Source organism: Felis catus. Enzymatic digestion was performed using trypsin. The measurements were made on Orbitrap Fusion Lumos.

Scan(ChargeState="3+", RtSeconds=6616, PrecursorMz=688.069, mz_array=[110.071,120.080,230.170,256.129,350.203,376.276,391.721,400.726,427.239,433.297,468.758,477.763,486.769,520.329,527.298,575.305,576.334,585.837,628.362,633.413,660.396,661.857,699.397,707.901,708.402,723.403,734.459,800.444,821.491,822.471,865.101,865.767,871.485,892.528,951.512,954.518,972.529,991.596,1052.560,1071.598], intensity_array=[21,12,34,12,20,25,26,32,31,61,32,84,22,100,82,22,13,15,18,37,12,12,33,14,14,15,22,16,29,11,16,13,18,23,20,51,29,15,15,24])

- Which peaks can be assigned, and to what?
  - 376.276: y1
- 433.297: y2
- 520.329: y3
- 633.413: y4
- 734.459: y5
- 821.491: y6
- 892.528: y7
- 991.596: y8
- 628.362: b4
- 699.397: b5
- 800.444: b6
- 871.485: b7
- 972.529: b8
- 1071.598: b9
- 954.518: b8-H2O
- 230.170: cleaved tag

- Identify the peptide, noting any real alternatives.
  1) (tmt)-GVNQATATVVASTISGK(tmt)	99%

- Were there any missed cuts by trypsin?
  Missed cleavages: none.

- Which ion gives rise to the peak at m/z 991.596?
  The peak at m/z 991.596 comes from y8, that is, the last 8 residues (VASTISGK), charge 1+.

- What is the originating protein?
  Huntingtin interacting protein 1 (HIP1, A0ABI7WAI4), residues 940 to 956.